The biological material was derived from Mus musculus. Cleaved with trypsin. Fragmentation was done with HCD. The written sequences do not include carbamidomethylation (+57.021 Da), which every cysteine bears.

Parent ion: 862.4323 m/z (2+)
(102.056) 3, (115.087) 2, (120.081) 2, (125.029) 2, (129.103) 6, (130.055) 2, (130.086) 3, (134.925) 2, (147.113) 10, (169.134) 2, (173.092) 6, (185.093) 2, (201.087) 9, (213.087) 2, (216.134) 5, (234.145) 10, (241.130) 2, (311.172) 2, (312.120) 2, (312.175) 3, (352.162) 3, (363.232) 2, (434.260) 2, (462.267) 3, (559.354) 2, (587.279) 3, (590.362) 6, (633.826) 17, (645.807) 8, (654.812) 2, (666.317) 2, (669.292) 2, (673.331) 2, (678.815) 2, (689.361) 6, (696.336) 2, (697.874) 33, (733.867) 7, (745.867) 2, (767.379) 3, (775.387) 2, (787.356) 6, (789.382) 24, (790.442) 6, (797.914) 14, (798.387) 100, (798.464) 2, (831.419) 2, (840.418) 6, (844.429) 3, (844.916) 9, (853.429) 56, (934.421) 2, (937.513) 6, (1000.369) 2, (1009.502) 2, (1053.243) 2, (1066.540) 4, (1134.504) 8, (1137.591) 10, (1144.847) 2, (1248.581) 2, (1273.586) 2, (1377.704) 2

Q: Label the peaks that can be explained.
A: 147.113 [y1], 234.145 [y2], 434.260 [y4], 590.362 [y5], 790.442 [y7], 937.513 [y8], 1137.591 [y10], 697.874 [y12 2+], 797.914 [y14 2+], 201.087 [b2], 587.279 [b5], 787.356 [b7], 934.421 [b8], 1134.504 [b10], 645.807 [b11 2+], 696.336 [b12 2+], 745.867 [b13 2+], 789.382 [b14 2+], 129.103 [y1-H2O], 130.086 [y1-NH3], 216.134 [y2-H2O], 1377.704 [y12-NH3], 689.361 [y12-NH3 2+], 312.120 [b3-H2O], 1273.586 [b11-NH3], 102.056 [a1], 173.092 [a2], 853.429 [precursor-H2O 2+], 120.081 [imm F]

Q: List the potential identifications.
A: EAETRAEFAERTVSK - near certain, 99%

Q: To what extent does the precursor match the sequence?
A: The computed m/z is 862.4341; the error is therefore -2.1 ppm.

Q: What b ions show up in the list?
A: b2, b5, b7, b8, b10, b11, b12, b13 and b14.

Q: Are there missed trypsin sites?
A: Yes, 2; the enzyme did not cut after R5 and R11.